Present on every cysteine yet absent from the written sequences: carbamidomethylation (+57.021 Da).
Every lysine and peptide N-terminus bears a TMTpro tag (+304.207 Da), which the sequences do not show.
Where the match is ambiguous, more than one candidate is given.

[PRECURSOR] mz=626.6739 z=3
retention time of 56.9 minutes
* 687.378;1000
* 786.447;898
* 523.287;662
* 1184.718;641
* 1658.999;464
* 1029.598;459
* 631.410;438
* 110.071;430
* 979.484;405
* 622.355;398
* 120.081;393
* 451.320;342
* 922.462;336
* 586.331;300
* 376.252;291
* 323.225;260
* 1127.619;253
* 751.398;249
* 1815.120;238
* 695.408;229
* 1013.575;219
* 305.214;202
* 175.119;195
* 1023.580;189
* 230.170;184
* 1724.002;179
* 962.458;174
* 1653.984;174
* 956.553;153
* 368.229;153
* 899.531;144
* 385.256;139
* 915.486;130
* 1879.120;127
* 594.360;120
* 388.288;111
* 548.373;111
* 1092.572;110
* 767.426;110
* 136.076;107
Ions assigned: 175.12 y1, 305.21 whole tag, 368.23 y3-17, 376.25 b1, 385.26 y3, 523.29 b2, 586.33 y5, 594.36 a3, 622.36 b3, 687.38 y6, 751.40 b4, 786.45 y7, 899.53 y8, 915.49 b7-64, 922.46 b6, 956.55 y9, 962.46 b7-17, 979.48 b7, 1013.58 y10, 1092.57 b8, 1127.62 y11
What it could be: {"AM(+15.99)VENGGLVTSNPLR": "99%"}
Elemental formula: C73[13C]7H137N21[15N]2O26S
Calculated mass: 1877.0001 Da
Precursor error: -0.1 ppm
Intensity explained: 56%
Protein match: Very long-chain specific acyl-CoA dehydrogenase, mitochondrial (Acadvl, P45953)
Position in protein: 640-654
Organism: Rattus norvegicus

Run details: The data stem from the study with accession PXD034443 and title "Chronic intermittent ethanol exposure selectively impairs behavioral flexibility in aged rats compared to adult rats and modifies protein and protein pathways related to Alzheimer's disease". Species sampled: Rattus norvegicus. Conditions of this sample: material: hippocampus; time: young adult (8 weeks old at start); tmt mix: ethanol gavage and water gavage rats; fraction: 23. Digested with trypsin. Analysis was carried out on Q Exactive HF.